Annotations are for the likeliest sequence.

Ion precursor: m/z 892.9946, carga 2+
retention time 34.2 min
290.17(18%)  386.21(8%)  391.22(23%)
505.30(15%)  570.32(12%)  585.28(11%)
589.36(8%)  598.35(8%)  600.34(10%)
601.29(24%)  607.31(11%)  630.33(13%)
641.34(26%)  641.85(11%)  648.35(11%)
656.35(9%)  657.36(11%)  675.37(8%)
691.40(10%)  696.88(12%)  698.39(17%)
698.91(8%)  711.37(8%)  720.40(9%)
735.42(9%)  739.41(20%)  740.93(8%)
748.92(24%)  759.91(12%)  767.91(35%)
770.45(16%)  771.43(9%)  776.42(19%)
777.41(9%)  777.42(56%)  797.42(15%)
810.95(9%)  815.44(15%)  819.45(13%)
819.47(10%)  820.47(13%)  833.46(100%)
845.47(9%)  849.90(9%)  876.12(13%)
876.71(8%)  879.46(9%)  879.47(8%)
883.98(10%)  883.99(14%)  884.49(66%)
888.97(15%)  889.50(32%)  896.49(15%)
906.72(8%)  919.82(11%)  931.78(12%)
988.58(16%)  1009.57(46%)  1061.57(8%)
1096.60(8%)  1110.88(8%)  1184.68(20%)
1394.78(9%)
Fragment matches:
290.17 → y3 +GLT
391.22 → y4 +T
776.42 → y8
889.50 → y9 +L
988.58 → y10 +V
1184.68 → y12 +PV
601.29 → b6
797.42 → b8 +PV
896.49 → b9 +V
1009.57 → b10 +L
1096.60 → b11 +S
641.34 → b13++ +GQ
1394.78 → b14 +I
833.46 → b17++ +TGL
879.46 → b9-NH3
739.41 → b15-H2O++
767.91 → b16-H2O++
883.99 → p-H2O++
884.49 → p-NH3++
Top hit: QKASGEPVVLSGQITGLT
Chance of being right: 99%
Mass error: +3.7 ppm
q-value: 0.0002
Species: Mus musculus

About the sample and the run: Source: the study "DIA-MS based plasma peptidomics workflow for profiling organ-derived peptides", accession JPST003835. The sample was sourced from Mus musculus. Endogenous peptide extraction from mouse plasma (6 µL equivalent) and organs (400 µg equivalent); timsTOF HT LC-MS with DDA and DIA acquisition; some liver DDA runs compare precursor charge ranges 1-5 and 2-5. Sample conditions: material: liver; extract: endogenous peptide extract. No protease was added before measurement. Data were collected on timsTOF HT.